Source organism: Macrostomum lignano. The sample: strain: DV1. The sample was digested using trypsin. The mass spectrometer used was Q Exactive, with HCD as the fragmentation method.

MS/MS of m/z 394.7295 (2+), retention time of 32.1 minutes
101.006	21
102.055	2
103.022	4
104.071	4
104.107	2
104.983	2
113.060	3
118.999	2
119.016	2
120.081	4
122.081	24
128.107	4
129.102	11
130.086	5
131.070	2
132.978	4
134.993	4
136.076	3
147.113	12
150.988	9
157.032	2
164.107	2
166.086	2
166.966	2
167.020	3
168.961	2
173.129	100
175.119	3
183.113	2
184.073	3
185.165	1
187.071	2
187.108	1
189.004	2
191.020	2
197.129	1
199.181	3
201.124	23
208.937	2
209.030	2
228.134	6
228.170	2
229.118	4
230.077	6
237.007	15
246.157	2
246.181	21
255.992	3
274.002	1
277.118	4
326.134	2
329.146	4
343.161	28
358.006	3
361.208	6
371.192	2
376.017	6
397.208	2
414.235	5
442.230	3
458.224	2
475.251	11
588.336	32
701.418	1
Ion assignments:
- 147.11: y(1)
- 246.18: y(2)
- 361.21: y(3)
- 475.25: y(4)
- 588.34: y(5)
- 701.42: y(6)
- 201.12: b(2)
- 129.10: y(1)-18
- 130.09: y(1)-17
- 228.17: y(2)-18
- 458.22: y(4)-17
- 183.11: b(2)-18
- 173.13: a(2)
- 228.13: internal LN
- 230.08: internal ND
- 329.15: internal NDV
- 343.16: internal LND
- 442.23: internal LNDV
Top hit: SLLNDVK
Probability: 99%
Modifications: none
Elemental formula: C34H61N9O12
Calculated mass: 787.4440 Da
Mass error: +0.6 ppm
Intensity explained: 61%
Precursor neutral mass: 787.444 Da